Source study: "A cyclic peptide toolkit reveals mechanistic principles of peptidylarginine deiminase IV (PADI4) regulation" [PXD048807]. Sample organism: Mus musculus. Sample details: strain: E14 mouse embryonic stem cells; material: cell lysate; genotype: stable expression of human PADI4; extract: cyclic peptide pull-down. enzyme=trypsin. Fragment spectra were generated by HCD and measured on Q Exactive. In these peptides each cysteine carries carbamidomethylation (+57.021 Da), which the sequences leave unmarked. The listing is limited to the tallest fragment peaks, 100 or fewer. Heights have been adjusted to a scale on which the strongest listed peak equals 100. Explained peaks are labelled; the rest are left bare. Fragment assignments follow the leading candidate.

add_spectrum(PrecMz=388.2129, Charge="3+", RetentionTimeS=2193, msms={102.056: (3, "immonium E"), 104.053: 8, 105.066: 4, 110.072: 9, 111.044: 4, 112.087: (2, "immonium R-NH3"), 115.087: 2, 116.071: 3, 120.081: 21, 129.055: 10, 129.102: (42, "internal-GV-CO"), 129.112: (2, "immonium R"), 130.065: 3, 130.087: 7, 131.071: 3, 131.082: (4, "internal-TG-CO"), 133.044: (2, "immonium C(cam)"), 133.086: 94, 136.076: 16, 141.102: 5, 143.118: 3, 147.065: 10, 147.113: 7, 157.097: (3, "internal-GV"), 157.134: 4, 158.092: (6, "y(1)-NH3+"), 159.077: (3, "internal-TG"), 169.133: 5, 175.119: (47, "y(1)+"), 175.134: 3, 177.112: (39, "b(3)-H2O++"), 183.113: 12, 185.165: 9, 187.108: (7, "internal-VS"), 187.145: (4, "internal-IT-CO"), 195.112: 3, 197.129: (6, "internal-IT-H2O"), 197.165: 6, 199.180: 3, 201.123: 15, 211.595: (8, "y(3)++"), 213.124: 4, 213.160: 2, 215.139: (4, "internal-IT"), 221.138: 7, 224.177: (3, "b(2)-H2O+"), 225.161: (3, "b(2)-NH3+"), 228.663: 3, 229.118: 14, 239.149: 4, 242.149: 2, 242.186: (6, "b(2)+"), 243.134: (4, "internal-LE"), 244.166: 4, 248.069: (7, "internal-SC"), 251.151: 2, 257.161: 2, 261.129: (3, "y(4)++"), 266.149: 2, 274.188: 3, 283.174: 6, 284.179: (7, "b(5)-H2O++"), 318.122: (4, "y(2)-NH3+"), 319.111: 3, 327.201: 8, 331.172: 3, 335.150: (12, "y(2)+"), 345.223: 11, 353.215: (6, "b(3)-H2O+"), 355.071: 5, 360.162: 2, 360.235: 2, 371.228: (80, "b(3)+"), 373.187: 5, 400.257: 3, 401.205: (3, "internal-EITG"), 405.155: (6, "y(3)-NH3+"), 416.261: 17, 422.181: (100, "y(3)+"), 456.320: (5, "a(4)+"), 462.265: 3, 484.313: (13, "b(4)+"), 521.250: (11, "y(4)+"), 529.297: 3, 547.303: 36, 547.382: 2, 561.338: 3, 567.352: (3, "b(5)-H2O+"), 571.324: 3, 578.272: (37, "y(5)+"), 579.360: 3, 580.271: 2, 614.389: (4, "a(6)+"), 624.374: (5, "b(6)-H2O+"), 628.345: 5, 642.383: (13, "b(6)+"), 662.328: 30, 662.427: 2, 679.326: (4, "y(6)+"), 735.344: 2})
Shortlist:
1. KLEITGVSCR | firm
Bonds covered: 8 of 9
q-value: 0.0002
Observed mass: 1161.617 Da